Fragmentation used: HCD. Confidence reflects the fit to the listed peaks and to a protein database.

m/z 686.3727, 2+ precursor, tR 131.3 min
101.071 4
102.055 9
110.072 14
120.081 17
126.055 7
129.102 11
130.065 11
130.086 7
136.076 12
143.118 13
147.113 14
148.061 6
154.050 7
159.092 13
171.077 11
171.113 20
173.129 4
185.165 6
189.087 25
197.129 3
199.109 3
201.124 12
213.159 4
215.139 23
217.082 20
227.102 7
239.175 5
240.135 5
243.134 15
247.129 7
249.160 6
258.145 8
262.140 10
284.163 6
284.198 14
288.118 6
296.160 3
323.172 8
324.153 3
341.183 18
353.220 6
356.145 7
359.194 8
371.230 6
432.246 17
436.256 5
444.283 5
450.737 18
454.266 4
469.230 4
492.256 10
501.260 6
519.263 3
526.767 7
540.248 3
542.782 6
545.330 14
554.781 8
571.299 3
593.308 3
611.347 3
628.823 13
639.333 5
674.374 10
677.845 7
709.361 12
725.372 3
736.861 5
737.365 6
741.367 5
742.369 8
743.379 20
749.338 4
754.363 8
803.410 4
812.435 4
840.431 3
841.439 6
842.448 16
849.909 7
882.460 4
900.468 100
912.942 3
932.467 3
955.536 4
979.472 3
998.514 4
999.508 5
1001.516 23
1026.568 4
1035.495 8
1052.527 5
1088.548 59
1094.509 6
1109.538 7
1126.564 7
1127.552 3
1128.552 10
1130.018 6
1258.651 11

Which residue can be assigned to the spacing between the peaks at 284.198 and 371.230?
The gap comes to 87.032. The residue that fits is serine (S), residue mass 87.032.

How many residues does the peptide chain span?
13 residues in total.

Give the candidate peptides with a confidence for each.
{"LGISTPEELGLDK": "99%"}

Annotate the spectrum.
102.06 [imm E]; 129.10 [y1-H2O+]; 130.09 [y1-NH3+]; 143.12 [a2+]; 147.11 [y1+]; 171.11 [b2+]; 240.14 [GIS-H2O internal]; 258.15 [GIS internal]; 262.14 [y2+]; 284.20 [b3+]; 353.22 [b4-H2O+]; 356.15 [PEE internal]; 359.19 [GIST internal]; 371.23 [b4+]; 432.25 [y4+]; 450.74 [y8++]; 454.27 [b5-H2O+]; 469.23 [PEEL internal]; 492.26 [y9-H2O++]; 501.26 [y9++]; 545.33 [y5+]; 639.33 [PEELGL internal]; 674.37 [y6+]; 803.41 [y7+]; 882.46 [y8-H2O+]; 900.47 [y8+]; 1001.52 [y9+]; 1088.55 [y10+]; 1258.65 [y12+]

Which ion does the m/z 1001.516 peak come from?
At m/z 1001.516: y9+, corresponding to the last 9 residues (TPEELGLDK), charge 1+.

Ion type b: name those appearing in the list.
b2, b3 and b4.

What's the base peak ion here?
What appears at m/z 900.468 is y8+, namely the last 8 residues (PEELGLDK), charge 1+.

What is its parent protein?
Cytochrome c oxidase subunit 5A, mitochondrial (COX5A, P20674), residues 137 to 149.